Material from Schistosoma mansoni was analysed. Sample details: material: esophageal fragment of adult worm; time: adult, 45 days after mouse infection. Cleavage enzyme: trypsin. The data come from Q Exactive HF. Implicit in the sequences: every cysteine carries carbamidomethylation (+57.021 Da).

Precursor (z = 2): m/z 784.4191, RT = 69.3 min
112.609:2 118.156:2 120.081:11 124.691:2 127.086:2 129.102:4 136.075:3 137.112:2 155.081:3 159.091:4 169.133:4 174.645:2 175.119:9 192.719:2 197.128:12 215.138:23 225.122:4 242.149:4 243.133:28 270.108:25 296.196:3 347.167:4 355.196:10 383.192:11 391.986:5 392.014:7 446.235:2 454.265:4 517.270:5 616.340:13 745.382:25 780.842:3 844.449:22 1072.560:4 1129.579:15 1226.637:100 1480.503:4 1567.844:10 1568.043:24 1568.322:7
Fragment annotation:
175.12,y1 +R
347.17,y3 +GD
446.24,y4 +V
517.27,y5 +A
616.34,y6 +V
745.38,y7 +E
844.45,y8 +V
1072.56,y10 +DI
1129.58,y11 +G
1226.64,y12 +P
243.13,b2 +EL
225.12,b2-H2O
215.14,a2
127.09,int. PG-CO
155.08,int. PG
169.13,int. VP-CO
197.13,int. VP
270.11,int. PGD
383.19,int. PGDI
Ranked matches: {"ELVPGDIVEVAVGDR": "very high"}
Chemical formula: C68H114N18O24; Calculated mass: 1566.8253 Da; Matched intensity: 73%; Bonds covered: 11 of 14; Organism: Schistosoma mansoni; Neutral mass: 1566.824 Da; Order not fixed by the main ion series: E1-L2, D6-I7, G13-D14